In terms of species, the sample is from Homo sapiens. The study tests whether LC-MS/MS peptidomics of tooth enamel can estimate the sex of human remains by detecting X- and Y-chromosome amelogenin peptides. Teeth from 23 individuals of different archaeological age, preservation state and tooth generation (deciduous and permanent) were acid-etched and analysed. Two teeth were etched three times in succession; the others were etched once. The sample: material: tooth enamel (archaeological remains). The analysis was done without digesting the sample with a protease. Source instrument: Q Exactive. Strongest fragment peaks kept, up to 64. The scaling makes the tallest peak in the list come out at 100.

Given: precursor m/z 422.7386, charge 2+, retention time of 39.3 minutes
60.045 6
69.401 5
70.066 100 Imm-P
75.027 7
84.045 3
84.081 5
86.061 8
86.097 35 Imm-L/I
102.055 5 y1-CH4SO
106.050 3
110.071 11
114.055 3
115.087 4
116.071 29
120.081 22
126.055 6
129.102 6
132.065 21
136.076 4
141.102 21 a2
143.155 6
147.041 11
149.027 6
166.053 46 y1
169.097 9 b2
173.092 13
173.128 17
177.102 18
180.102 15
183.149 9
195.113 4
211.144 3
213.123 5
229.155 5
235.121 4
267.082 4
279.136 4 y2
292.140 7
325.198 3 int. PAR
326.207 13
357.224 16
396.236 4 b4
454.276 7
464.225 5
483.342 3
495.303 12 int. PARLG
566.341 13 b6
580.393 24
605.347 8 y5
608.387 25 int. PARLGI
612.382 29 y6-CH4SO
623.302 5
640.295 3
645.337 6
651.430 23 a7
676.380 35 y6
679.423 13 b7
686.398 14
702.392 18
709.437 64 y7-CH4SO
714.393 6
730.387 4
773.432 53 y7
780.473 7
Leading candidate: APARLGIM[Oxidation] 0.99
PTMs: oxidation on M8; Error: -1.2 ppm; Explained intensity: 56%; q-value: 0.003; Protein match: Ameloblastin (AMBN, Q9NP70); Residues: 253-260; Residues the ladder does not order: L5-G6